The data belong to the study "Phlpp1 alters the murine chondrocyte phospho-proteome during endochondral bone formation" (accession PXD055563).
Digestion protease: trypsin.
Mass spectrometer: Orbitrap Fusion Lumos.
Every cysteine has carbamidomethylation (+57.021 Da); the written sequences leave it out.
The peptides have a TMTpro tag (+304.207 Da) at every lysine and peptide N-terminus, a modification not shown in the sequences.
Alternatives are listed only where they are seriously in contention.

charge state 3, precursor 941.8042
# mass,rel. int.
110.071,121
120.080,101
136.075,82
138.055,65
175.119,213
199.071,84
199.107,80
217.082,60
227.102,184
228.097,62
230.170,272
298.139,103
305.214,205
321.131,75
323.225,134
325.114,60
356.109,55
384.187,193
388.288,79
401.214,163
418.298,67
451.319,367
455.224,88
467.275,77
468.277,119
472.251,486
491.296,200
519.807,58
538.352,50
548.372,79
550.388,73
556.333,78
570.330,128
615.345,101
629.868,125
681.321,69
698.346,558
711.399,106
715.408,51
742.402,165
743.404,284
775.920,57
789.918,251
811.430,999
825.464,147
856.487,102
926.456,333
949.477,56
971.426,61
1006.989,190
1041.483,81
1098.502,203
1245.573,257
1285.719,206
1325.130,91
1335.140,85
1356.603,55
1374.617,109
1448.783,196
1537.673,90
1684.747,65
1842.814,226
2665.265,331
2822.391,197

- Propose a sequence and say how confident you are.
  KEDGTFYEFGDDIPEAPER 99%

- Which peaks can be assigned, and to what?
    120.080 Imm-F
  136.075 Imm-Y
  175.119 y1
  199.107 int. PE-CO
  227.102 int. PE
  298.139 int. PEA
  305.214 cleaved tag
  384.187 y3-NH3
  401.214 y3
  455.224 y4-NH3
  472.251 y4
  491.296 b3++
  519.807 b4++
  570.330 b5++
  681.321 y6-NH3
  698.346 y6
  789.918 b8++
  811.430 y7
  926.456 y8
  949.477 b11++
  1006.989 b12++
  1041.483 y9
  1098.502 y10
  1245.573 y11
  1356.603 y12-H2O
  1374.617 y12
  1537.673 y13
  1684.747 y14
  1842.814 y16